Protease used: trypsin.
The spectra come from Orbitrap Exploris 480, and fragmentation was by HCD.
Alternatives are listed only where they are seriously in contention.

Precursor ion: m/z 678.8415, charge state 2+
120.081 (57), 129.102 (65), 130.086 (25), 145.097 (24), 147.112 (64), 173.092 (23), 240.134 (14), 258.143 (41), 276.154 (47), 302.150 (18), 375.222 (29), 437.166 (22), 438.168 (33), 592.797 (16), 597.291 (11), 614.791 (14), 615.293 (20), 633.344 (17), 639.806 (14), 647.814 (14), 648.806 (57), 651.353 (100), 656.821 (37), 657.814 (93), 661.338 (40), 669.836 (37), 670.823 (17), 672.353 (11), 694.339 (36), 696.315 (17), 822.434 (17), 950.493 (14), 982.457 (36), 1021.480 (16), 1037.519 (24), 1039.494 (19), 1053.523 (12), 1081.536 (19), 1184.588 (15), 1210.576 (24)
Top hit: ATFSQKPAEVEK, carrying a sodium ion in place of a proton (+21.982 Da) at an undetermined site (confidence 0.90)
Precursor neutral mass: 1355.668 Da
Peak labels: 120.081 (immonium F), 129.102 (y1-H2O), 130.086 (y1-NH3), 145.097 (a2), 147.112 (y1), 173.092 (b2), 258.143 (y2-H2O), 276.154 (y2), 302.150 (b3-H2O), 375.222 (y3), 592.797 (y10++), 597.291 (y5), 669.836 (precursor-H2O++), 694.339 (y6), 822.434 (y7), 950.493 (y8), 982.457 (b9), 1037.519 (y9), 1081.536 (b10), 1184.588 (y10), 1210.576 (b11)